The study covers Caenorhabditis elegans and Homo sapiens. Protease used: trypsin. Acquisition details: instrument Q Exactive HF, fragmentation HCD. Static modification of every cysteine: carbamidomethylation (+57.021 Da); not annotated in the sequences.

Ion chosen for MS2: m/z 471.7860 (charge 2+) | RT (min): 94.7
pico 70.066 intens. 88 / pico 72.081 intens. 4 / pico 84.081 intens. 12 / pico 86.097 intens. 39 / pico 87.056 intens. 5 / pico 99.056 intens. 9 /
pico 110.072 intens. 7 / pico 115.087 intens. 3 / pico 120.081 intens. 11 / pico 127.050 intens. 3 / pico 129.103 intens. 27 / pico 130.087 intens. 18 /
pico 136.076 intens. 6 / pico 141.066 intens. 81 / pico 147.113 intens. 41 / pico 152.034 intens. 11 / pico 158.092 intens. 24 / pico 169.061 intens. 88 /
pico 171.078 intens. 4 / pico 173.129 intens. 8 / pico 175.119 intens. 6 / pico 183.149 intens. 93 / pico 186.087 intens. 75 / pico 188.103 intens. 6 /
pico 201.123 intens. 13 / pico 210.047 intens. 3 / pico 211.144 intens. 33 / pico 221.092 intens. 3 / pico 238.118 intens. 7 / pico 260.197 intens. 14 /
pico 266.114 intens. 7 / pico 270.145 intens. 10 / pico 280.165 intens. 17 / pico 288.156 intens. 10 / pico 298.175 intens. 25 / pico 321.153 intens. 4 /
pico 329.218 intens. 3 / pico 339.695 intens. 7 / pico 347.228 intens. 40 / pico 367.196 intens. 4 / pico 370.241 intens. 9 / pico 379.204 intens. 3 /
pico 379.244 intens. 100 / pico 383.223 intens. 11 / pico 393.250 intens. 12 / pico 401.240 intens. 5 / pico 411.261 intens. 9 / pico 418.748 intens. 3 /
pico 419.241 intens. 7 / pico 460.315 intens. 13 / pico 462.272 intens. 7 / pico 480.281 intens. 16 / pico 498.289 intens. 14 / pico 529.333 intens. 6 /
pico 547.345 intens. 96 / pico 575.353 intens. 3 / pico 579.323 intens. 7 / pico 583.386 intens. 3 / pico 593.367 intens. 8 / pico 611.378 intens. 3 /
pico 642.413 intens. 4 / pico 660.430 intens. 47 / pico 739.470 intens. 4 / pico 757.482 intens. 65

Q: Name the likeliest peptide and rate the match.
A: ANPLSLSLK
P(correct): 0.99
Other contenders: none found

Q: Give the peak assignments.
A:
m/z 70.066: immonium P
m/z 84.081: immonium K-NH3
m/z 86.097: immonium L/I
m/z 87.056: immonium N
m/z 129.103: y1-H2O
m/z 130.087: y1-NH3
m/z 147.113: y1
m/z 158.092: a2
m/z 169.061: b2-NH3
m/z 173.129: internal LS-CO
m/z 183.149: internal PL-CO
m/z 186.087: b2
m/z 201.123: internal LS
m/z 211.144: internal PL
m/z 260.197: y2
m/z 266.114: b3-NH3
m/z 270.145: internal SLS-H2O
m/z 280.165: internal PLS-H2O
m/z 288.156: internal SLS
m/z 298.175: internal PLS
m/z 329.218: y3-H2O
m/z 347.228: y3
m/z 370.241: y7-H2O++
m/z 379.244: y7++
m/z 401.240: internal LSLS
m/z 411.261: internal PLSL
m/z 460.315: y4
m/z 498.289: internal PLSLS
m/z 529.333: y5-H2O
m/z 547.345: y5
m/z 611.378: internal PLSLSL
m/z 642.413: y6-H2O
m/z 660.430: y6
m/z 739.470: y7-H2O
m/z 757.482: y7

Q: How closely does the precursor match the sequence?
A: The calculated m/z comes out at 471.7846, for an error of +3.0 ppm.